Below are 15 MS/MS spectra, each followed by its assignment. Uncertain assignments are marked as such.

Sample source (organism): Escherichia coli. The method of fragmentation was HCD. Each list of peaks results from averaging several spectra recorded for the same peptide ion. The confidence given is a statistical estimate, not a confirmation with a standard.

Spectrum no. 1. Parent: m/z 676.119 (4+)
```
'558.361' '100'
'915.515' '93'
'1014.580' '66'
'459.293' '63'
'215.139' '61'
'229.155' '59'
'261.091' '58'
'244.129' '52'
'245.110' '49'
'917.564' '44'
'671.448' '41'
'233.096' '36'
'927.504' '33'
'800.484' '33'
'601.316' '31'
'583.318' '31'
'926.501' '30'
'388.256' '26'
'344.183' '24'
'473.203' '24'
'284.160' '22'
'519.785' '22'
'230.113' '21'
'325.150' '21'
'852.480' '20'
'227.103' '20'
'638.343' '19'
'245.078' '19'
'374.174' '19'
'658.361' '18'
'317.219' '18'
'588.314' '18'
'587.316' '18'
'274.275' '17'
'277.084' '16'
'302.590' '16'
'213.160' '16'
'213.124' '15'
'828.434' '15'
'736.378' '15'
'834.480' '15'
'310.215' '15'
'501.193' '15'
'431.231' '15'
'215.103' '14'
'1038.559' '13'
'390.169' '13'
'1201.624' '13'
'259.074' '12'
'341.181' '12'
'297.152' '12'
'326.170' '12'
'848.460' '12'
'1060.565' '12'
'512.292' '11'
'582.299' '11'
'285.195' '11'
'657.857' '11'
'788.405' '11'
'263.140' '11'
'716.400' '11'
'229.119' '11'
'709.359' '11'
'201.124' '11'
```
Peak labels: y6 = 558.361, y9 = 915.515, y10 = 1014.580, y5 = 459.293, y7 = 671.448, y8 = 800.484, y4 = 388.256, y3 = 317.219, b2 = 277.084, internal-PIV = 310.215, b3 = 390.169, b2-H2O = 259.074, internal-DKP = 341.181, b3-CH4SO = 326.170, b5-H2O = 582.299
Top candidate: EM(ox)LPIVDKPMIQYIVDEIVAAGIK, 0.70; else EMLPIVDKPM(ox)IQYIVDEIVAAGIK, 0.15
Positional isomers that this scan does not fully resolve.

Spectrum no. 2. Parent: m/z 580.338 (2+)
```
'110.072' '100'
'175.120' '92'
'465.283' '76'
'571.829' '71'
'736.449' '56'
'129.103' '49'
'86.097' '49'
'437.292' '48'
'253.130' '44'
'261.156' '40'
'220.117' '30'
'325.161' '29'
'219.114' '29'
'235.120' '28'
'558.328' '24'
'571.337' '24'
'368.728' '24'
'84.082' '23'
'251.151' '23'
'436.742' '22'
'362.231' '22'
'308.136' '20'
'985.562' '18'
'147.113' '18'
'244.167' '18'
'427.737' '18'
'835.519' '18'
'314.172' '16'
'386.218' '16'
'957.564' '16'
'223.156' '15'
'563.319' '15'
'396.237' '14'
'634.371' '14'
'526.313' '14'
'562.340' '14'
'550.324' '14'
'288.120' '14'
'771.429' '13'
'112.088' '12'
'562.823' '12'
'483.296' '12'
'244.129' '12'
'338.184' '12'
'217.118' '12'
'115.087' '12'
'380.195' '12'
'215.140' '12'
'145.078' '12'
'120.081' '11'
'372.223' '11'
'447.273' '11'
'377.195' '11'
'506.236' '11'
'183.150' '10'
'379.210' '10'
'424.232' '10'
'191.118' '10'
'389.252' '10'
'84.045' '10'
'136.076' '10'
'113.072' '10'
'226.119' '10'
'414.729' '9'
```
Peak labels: imm. H = 110.072, y1 = 175.120, internal-LHTL = 465.283, precursor-NH3++ = 571.829, y6 = 736.449, imm. L/I = 86.097, b3 = 325.161, precursor-H2O++ = 571.337, y6++ = 368.728, internal-LH = 251.151, b8++ = 436.742, b3-NH3 = 308.136, b9 = 985.562, b8-H2O++ = 427.737, y7 = 835.519, b7++ = 386.218, a9 = 957.564, internal-LH-CO = 223.156, a4 = 396.237, b6 = 634.371, y4 = 526.313, internal-PLHTL = 562.340, b7 = 771.429, imm. R-NH3 = 112.088, internal-TL = 215.140, y3-NH3 = 372.223, internal-VPLH = 447.273, b4 = 424.232, y3 = 389.252, a1 = 84.045
Top candidate: E(pyro)GRVPLHTLR, 0.99
PTMs: cyclisation to pyroglutamate on E1; Chemical formula: C51H86N18O13; Calculated mass: 1158.6622 Da

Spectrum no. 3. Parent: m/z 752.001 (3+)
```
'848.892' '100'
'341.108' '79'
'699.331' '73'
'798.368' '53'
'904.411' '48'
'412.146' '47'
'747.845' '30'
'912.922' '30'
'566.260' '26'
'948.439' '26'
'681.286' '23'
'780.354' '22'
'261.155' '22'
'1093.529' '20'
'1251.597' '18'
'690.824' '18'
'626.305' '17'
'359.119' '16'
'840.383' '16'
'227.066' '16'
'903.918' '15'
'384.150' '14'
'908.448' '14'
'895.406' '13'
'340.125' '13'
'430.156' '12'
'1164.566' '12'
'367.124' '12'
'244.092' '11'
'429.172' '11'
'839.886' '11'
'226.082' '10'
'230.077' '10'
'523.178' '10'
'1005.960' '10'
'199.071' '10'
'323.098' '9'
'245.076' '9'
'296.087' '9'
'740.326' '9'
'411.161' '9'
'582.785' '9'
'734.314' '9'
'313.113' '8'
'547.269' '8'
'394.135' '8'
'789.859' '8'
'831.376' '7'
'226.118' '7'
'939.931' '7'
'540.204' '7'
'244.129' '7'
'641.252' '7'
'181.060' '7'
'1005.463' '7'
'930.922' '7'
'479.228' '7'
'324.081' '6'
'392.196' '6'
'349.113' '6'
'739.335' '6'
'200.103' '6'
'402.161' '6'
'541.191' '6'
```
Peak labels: y16++ = 848.892, b3-H2O = 341.108, y15++ = 798.368, y17-NH3++ = 904.411, b4-H2O = 412.146, y14++ = 747.845, y17++ = 912.922, y5 = 566.260, y18++ = 948.439, y6 = 681.286, y7 = 780.354, y2 = 261.155, y10 = 1093.529, y12 = 1251.597, y13++ = 690.824, y12++ = 626.305, b3 = 359.119, y16-NH3++ = 840.383, b2-NH3 = 227.066, y17-H2O++ = 903.918, y8 = 908.448, b4 = 430.156, y11 = 1164.566, b2 = 244.092, internal-NN(deam)AQ = 429.172, y16-H2O++ = 839.886, b2-H2O = 226.082, internal-NN(deam) = 230.077, y19++ = 1005.960, y11++ = 582.785, y10++ = 547.269, y15-NH3++ = 789.859, y18-NH3++ = 939.931, b5-H2O = 540.204, y2-NH3 = 244.129, b6-H2O = 641.252, y4 = 479.228, y3 = 392.196, y14-NH3++ = 739.335, internal-AQ = 200.103, a4 = 402.161, b5-NH3 = 541.191
Top candidate: ENN(deam)AQTTNESAGQKVDSSMNK, 0.60; else EN(deam)NAQTTNESAGQKVDSSMNK, 0.35
Positional isomers that this scan does not fully resolve.

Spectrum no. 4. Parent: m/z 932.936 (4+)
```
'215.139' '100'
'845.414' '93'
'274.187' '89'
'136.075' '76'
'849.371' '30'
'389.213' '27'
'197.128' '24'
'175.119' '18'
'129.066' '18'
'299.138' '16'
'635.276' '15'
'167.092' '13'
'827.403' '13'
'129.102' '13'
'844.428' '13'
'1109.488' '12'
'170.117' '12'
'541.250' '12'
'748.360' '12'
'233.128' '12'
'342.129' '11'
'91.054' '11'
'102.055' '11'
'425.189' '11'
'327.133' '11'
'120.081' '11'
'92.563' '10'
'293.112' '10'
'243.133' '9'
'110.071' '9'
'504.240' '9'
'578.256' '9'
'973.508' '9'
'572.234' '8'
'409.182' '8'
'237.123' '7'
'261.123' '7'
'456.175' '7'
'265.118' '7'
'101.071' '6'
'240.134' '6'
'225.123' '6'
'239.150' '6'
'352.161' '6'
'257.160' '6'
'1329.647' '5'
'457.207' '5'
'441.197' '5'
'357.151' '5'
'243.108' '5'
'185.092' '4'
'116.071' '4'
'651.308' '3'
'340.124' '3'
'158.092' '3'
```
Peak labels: a2 = 215.139, y7 = 845.414, y2 = 274.187, imm. Y = 136.075, y3 = 389.213, y1 = 175.119, internal-YY-CO = 299.138, internal-PYLC(cam)T = 635.276, y7-H2O = 827.403, y6 = 748.360, internal-PY-CO = 233.128, internal-PDE = 342.129, a1 = 102.055, internal-YY = 327.133, imm. F = 120.081, internal-YE = 293.112, b2 = 243.133, imm. H = 110.071, y4 = 504.240, internal-PDEVH = 578.256, y8 = 973.508, internal-PPFN(deam)D = 572.234, internal-TY-CO = 237.123, internal-PY = 261.123, internal-YYE = 456.175, internal-TY = 265.118, imm. Q = 101.071, b2-H2O = 225.123, internal-HVD = 352.161, y2-NH3 = 257.160, y11 = 1329.647, internal-PPFN(deam) = 457.207, internal-PDEV = 441.197, internal-NNQ = 357.151, internal-NQ = 243.108, y5 = 651.308, y1-NH3 = 158.092
Top candidate: EIPDEVHVDPYLC(cam)TYYYEINNQKPPFN(deam)DVR, 0.90
PTMs: carbamidomethylation on C13 and deamidation on N27; Chemical formula: C169H242N40O54S; Calculated mass: 3727.7141 Da

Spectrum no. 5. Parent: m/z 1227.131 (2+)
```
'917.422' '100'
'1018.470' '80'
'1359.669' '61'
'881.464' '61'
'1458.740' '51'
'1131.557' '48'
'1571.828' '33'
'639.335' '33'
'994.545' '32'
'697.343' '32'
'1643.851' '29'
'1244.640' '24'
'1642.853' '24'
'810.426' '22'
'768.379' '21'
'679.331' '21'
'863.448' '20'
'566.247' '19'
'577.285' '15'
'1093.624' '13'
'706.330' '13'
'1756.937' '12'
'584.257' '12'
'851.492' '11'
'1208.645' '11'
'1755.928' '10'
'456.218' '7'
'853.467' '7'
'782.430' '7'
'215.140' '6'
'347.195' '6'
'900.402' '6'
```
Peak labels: b8 = 881.464, internal-PDELLA = 639.335, b9 = 994.545, b6 = 697.343, y15 = 1643.851, b7 = 810.426, b6-H2O = 679.331, b8-H2O = 863.448, b5-H2O = 566.247, y5 = 577.285, b10 = 1093.624, y6 = 706.330, y16 = 1756.937, b5 = 584.257, b11 = 1208.645, a8 = 853.467, a7 = 782.430, a2 = 215.140, y3 = 347.195, y8-H2O = 900.402
Top candidate: ELPDELLALVDIITPN(deam)ETEAEK, 0.90
PTMs: deamidation on N16; Chemical formula: C108H177N23O41; Calculated mass: 2452.2472 Da

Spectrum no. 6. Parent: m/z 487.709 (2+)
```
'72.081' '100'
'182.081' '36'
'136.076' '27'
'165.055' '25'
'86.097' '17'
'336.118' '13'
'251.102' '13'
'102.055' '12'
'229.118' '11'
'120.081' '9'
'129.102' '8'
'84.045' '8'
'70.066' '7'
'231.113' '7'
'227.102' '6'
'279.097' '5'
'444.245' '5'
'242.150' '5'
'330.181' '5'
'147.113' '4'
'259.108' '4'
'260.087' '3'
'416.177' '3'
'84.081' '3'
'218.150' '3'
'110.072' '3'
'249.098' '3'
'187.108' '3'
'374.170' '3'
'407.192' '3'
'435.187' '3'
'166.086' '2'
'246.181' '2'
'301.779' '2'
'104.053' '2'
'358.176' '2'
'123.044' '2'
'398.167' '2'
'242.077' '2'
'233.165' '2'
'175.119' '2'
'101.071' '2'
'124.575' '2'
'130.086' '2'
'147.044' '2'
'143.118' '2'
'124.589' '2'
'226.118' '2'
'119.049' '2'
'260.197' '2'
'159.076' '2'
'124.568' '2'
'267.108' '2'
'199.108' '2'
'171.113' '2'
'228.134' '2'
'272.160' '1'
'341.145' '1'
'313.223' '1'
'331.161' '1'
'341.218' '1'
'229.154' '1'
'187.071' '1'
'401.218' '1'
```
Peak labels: imm. V = 72.081, y1 = 182.081, imm. Y = 136.076, b3 = 336.118, a2 = 251.102, b2 = 279.097, internal-GSD = 260.087, a4 = 407.192, b4 = 435.187, internal-GSD-H2O = 242.077
Top candidate: DYGVGSDVY, 0.99
PTMs: none; Chemical formula: C43H59N9O17; Calculated mass: 973.4029 Da

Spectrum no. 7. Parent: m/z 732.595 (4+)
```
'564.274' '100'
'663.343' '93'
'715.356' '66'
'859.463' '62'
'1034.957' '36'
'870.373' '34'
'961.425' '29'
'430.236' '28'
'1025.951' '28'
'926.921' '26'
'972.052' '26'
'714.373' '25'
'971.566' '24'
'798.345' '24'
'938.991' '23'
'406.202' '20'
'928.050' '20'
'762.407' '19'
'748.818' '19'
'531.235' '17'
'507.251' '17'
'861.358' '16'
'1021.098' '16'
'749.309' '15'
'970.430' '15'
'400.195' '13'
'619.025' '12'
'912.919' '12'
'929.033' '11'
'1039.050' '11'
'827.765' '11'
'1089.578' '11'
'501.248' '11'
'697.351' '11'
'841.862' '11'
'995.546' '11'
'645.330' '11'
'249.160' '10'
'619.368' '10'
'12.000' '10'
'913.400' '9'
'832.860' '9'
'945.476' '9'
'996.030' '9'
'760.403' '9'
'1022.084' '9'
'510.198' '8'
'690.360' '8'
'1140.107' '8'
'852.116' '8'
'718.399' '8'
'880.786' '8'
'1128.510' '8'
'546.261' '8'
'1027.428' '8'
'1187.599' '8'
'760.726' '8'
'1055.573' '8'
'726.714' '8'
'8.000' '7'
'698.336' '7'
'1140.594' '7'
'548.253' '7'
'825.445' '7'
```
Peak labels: y6 = 564.274, y7 = 663.343, y9 = 859.463, b18++ = 1034.957, b15++ = 870.373, b17-H2O++ = 961.425, y9++ = 430.236, b18-H2O++ = 1025.951, b16++ = 926.921, b13++ = 798.345, y4 = 406.202, y8 = 762.407, b12++ = 748.818, y5 = 507.251, b15-H2O++ = 861.358, b12++ 13C = 749.309, b17++ = 970.430, b14++ = 841.862, y7-H2O = 645.330, b14-H2O++ = 832.860, internal-HDQE = 510.198, y6-H2O = 546.261
Top candidate: EAHDQEFTIHC(cam)QVSGLSEPVVGTGSSR, 0.90
PTMs: carbamidomethylation on C11; Chemical formula: C122H191N37O45S; Calculated mass: 2926.3515 Da

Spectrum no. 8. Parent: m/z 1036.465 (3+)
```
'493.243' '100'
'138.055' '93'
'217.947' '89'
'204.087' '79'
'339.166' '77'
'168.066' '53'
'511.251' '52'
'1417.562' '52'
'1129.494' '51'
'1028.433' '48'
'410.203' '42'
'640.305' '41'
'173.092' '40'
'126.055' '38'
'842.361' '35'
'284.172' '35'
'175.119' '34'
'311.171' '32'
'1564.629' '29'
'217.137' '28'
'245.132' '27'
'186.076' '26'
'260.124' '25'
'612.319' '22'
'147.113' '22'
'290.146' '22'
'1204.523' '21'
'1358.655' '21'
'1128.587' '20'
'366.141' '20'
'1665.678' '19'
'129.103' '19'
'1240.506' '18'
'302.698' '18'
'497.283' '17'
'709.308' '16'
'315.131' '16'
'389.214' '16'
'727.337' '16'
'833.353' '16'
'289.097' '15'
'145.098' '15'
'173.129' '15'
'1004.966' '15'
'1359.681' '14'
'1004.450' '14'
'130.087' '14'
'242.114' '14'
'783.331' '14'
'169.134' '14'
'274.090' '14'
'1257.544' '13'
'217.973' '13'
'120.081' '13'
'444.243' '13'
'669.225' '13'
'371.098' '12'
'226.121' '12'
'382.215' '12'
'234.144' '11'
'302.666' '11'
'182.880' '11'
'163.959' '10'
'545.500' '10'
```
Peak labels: y11 = 1417.562, y9 = 1129.494, y8 = 1028.433, y7 = 842.361, y2 = 284.172, y12 = 1564.629, y5 = 612.319, y1 = 147.113, y13 = 1665.678, y1-H2O = 129.103, y10-NH3 = 1240.506, y4 = 497.283, y11++ = 709.308, y6 = 727.337, y13++ = 833.353, y1-NH3 = 130.087, y10 = 1257.544, imm. F = 120.081
Top candidate: E(pyro)LYLDGN(deam)ARQN(deam)LATFC(cam)QTWDDDNVHK, 0.85
PTMs: cyclisation to pyroglutamate on E1, deamidation on N7, deamidation on N11 and carbamidomethylation on C16; Chemical formula: C134H195N37O47S; Calculated mass: 3106.3727 Da

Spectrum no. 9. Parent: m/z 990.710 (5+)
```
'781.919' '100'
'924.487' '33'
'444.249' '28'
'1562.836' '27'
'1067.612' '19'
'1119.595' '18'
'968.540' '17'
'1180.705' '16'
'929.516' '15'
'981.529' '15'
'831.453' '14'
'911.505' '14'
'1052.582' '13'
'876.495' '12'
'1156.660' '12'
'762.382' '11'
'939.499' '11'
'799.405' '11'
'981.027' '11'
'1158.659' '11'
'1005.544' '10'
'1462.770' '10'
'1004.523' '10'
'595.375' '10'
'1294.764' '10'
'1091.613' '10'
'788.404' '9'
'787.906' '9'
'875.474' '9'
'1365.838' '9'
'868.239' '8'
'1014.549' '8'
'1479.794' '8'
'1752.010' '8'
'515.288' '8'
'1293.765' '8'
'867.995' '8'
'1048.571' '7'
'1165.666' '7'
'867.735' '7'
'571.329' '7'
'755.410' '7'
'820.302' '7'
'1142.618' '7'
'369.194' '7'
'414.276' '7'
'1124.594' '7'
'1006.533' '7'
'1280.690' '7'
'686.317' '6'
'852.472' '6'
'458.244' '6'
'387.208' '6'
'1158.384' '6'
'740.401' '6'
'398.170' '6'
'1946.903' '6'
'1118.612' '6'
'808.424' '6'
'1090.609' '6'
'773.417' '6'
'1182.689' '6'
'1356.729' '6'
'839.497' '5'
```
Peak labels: y9 = 1067.612, y8 = 968.540, y10 = 1180.705, y17-NH3++ = 981.529, y14-H2O++ = 831.453, y17-H2O++ = 981.027, y5 = 595.375, y11 13C = 1294.764, y11 = 1293.765, y21-H2O++ = 1165.666, y7 = 839.497
Top candidate: DQALSLVEAM(ox)VEAN(deam)GERVMALIN(deam)EAAARGIEWEALLVEMLGLLHR, 0.30; else DQALSLVEAMVEAN(deam)GERVM(ox)ALIN(deam)EAAARGIEWEALLVEMLGLLHR, 0.25
Positional isomers that this scan does not fully resolve.

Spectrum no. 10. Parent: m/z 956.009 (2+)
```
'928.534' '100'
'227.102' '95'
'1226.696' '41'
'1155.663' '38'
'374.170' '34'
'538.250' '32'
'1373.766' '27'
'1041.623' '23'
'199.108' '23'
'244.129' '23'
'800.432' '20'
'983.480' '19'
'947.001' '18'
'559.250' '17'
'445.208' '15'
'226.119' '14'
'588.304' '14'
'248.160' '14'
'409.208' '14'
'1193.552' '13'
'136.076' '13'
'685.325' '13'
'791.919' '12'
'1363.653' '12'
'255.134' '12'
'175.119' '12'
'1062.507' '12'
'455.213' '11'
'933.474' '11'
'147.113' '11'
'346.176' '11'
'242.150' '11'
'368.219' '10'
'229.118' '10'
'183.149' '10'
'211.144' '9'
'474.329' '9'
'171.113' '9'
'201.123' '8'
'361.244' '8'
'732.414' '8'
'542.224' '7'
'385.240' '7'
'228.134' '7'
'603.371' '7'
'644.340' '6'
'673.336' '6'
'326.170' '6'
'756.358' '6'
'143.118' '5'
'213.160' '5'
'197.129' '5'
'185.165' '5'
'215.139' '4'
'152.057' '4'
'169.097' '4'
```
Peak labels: y8 = 928.534, internal-PE = 227.102, y11 = 1226.696, y10 = 1155.663, internal-PEF = 374.170, b5 = 538.250, y12 = 1373.766, y9 = 1041.623, internal-PE-CO = 199.108, y14++ = 800.432, b9 = 983.480, precursor-H2O++ = 947.001, internal-PEFAN = 559.250, internal-PEFA = 445.208, y2 = 248.160, b4 = 409.208, b6 = 685.325, y14-NH3++ = 791.919, internal-PVEE = 455.213, y1 = 147.113, internal-VE = 229.118, internal-LP-CO = 183.149, internal-LP = 211.144, y4 = 474.329, internal-SL = 201.123, y3 = 361.244, y6 = 732.414, internal-NL = 228.134, y5 = 603.371, internal-PVE = 326.170, b7 = 756.358, internal-PV = 197.129, internal-IT = 215.139
Top candidate: E(pyro)SLPEFANLPVEELITK, 0.99
PTMs: cyclisation to pyroglutamate on E1; Chemical formula: C88H139N19O28; Calculated mass: 1910.0037 Da

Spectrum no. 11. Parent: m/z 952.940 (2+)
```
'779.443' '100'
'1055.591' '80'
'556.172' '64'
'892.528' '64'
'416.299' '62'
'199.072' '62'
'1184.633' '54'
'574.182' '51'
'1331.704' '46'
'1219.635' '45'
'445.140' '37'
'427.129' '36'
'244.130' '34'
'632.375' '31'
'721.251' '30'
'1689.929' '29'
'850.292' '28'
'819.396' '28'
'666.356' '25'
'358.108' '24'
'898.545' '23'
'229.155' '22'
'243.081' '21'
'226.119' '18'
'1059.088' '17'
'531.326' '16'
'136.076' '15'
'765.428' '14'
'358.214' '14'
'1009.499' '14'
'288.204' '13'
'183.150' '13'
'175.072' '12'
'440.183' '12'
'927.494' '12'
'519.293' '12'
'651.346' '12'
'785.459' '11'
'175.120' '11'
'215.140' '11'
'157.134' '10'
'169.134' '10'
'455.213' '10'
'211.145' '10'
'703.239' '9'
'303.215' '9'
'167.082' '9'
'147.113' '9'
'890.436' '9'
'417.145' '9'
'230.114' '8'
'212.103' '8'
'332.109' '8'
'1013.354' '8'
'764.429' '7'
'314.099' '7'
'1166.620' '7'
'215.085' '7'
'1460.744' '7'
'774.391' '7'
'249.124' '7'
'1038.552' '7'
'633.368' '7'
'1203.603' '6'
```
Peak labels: y6 = 779.443, y8 = 1055.591, b5-H2O = 556.172, y7 = 892.528, y3 = 416.299, y9 = 1184.633, b5 = 574.182, y10 = 1331.704, b4 = 445.140, b4-H2O = 427.129, y5 = 632.375, b6 = 721.251, b7 = 850.292, y10++ = 666.356, b3 = 358.108, b2 = 243.081, y4 = 531.326, imm. Y = 136.076, internal-FEY = 440.183, y8-H2O++ = 519.293, b6-H2O = 703.239, y2 = 303.215, y1 = 147.113, a4 = 417.145, internal-DSE = 332.109, b8 = 1013.354, internal-DSE-H2O = 314.099, y9-H2O = 1166.620, a2 = 215.085, y11 = 1460.744, y12++ = 774.391, internal-FT = 249.124, y5 13C = 633.368
Top candidate: E(pyro)MDSEFEYLFTDLRK, 0.99
PTMs: cyclisation to pyroglutamate on E1; Chemical formula: C86H125N19O28S; Calculated mass: 1903.8662 Da

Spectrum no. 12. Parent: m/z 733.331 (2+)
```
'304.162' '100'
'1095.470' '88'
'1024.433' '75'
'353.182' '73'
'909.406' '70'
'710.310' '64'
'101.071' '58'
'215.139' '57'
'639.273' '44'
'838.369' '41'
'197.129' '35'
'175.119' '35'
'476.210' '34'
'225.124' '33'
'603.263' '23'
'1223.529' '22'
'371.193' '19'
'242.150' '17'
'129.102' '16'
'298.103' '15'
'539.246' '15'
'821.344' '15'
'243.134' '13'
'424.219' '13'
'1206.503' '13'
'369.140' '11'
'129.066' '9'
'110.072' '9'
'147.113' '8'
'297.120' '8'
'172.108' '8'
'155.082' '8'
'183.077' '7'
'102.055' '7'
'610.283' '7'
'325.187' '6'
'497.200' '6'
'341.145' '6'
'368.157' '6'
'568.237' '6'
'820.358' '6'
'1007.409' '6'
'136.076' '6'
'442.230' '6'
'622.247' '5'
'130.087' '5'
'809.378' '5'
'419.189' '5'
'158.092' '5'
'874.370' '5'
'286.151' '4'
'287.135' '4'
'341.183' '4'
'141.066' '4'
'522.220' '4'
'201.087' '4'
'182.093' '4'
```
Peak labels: y2 = 304.162, y10 = 1095.470, y9 = 1024.433, b3-H2O = 353.182, y8 = 909.406, y6 = 710.310, imm. Q = 101.071, a2 = 215.139, y5 = 639.273, y7 = 838.369, y1 = 175.119, y4 = 476.210, b2-H2O = 225.124, y11-H2O++ = 603.263, y11 = 1223.529, b3 = 371.193, internal-LQ = 242.150, b5-H2O = 539.246, y7-NH3 = 821.344, b2 = 243.134, b4-H2O = 424.219, y11-NH3 = 1206.503, a1 = 102.055, b6-H2O = 610.283, y7-H2O = 820.358, y9-NH3 = 1007.409, imm. Y = 136.076, b4 = 442.230, y5-NH3 = 622.247, b8-H2O = 809.378, y3 = 419.189, y1-NH3 = 158.092, y2-H2O = 286.151, y2-NH3 = 287.135
Top candidate: ELQADAQAYGDER, 0.99
PTMs: none; Chemical formula: C60H92N18O25; Calculated mass: 1464.6481 Da

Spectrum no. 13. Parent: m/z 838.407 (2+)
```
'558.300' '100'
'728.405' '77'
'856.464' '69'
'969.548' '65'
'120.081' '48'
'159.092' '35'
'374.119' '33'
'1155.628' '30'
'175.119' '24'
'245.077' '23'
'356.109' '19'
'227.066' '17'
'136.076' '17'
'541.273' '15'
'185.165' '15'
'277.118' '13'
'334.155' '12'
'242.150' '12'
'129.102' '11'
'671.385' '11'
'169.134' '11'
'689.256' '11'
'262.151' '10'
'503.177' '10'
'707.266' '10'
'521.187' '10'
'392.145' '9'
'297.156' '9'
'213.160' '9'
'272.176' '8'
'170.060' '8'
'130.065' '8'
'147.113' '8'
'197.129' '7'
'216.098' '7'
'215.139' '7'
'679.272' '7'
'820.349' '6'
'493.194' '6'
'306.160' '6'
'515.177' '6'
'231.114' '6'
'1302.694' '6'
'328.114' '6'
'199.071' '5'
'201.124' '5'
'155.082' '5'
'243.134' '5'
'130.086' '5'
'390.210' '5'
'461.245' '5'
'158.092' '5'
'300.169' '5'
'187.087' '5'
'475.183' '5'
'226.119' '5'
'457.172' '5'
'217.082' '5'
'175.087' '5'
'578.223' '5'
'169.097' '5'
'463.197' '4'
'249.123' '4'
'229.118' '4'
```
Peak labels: y5 = 558.300, y7 = 728.405, y8 = 856.464, y9 = 969.548, imm. F = 120.081, imm. W = 159.092, b3 = 374.119, y10 = 1155.628, y1 = 175.119, b2 = 245.077, b3-H2O = 356.109, b2-H2O = 227.066, y5-NH3 = 541.273, internal-EF = 277.118, internal-FW = 334.155, internal-LQ = 242.150, y6 = 671.385, b5-H2O = 689.256, y2 = 262.151, b4-H2O = 503.177, b5 = 707.266, b4 = 521.187, internal-DEF = 392.145, internal-PAQ = 297.156, internal-WL-CO = 272.176, internal-QS = 216.098, a5 = 679.272, b6 = 820.349, a4 = 493.194, internal-FW-CO = 306.160, y11 = 1302.694, y3 = 390.210, y4 = 461.245, y1-NH3 = 158.092, internal-WL = 300.169, a2 = 217.082, internal-DEFW = 578.223, internal-PA = 169.097, internal-EFW = 463.197, internal-EF-CO = 249.123
Top candidate: EDEFWLQGLPAQSR, 0.99
PTMs: none; Chemical formula: C75H110N20O24; Calculated mass: 1674.8002 Da

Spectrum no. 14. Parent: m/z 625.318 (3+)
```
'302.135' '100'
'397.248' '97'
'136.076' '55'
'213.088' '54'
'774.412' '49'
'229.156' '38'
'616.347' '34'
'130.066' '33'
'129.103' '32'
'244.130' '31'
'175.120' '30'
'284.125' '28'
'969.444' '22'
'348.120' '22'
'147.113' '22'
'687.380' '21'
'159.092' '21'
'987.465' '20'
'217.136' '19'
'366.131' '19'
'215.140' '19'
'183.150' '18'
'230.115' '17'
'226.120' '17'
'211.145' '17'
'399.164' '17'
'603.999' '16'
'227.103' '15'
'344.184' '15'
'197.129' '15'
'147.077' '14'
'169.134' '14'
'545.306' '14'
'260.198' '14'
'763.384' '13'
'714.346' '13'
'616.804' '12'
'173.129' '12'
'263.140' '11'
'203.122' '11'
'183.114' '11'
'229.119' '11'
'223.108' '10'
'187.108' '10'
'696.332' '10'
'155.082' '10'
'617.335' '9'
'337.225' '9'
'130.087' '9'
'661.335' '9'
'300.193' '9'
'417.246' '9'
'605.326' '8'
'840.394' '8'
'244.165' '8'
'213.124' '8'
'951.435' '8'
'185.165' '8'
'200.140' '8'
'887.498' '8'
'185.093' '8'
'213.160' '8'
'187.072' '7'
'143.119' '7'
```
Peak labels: a3 = 302.135, y7 = 774.412, y5 = 616.347, y1 = 175.120, b8-H2O = 969.444, y6 = 687.380, imm. W = 159.092, b8 = 987.465, internal-SAA = 230.115, y4 = 545.306, b6 = 714.346, b6-H2O = 696.332, y3 = 417.246, y8 = 887.498
Top candidate: EEARIDWSLSAAQLER, 0.99
PTMs: none; Chemical formula: C80H128N24O28; Calculated mass: 1872.9330 Da

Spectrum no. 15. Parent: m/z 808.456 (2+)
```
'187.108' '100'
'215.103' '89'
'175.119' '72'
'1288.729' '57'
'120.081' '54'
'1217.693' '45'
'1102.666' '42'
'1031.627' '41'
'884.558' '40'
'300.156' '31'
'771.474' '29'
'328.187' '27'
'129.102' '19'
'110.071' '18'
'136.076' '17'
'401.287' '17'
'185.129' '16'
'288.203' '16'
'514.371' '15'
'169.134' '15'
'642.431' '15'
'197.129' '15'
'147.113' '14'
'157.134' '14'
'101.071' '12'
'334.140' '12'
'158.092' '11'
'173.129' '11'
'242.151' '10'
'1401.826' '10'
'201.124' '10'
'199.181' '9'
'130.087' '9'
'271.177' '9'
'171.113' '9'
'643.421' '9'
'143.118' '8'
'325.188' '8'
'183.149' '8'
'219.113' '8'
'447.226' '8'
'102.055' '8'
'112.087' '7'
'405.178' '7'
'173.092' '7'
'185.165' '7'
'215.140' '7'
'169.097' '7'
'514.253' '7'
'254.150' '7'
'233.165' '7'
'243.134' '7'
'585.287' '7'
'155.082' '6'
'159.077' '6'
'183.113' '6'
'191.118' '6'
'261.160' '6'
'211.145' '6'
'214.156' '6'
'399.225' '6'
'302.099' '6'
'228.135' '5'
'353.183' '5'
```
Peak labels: a2 = 187.108, b2 = 215.103, y1 = 175.119, y11 = 1288.729, imm. F = 120.081, y10 = 1217.693, y9 = 1102.666, y8 = 1031.627, y7 = 884.558, internal-IAD = 300.156, y6 = 771.474, b3 = 328.187, y3 = 401.287, internal-IA = 185.129, y2 = 288.203, y4 = 514.371, y5 = 642.431, internal-IA-CO = 157.134, imm. Q = 101.071, internal-DAF = 334.140, y1-NH3 = 158.092, internal-QI = 242.151, y2-NH3 = 271.177, internal-AF = 219.113, internal-DAFL = 447.226, imm. R-NH3 = 112.087, internal-ADAF = 405.178, internal-LQ(deam)-CO = 215.140, b5 = 514.253, internal-FL-CO = 233.165, internal-LQ(deam) = 243.134, b6 = 585.287, internal-AF-CO = 191.118, internal-FL = 261.160, internal-QI-CO = 214.156, b4 = 399.225
Top candidate: DVIADAFLQ(deam)QILLR, 0.80; else DVIADAFLQQ(deam)ILLR, 0.15
Positional isomers that this scan does not fully resolve.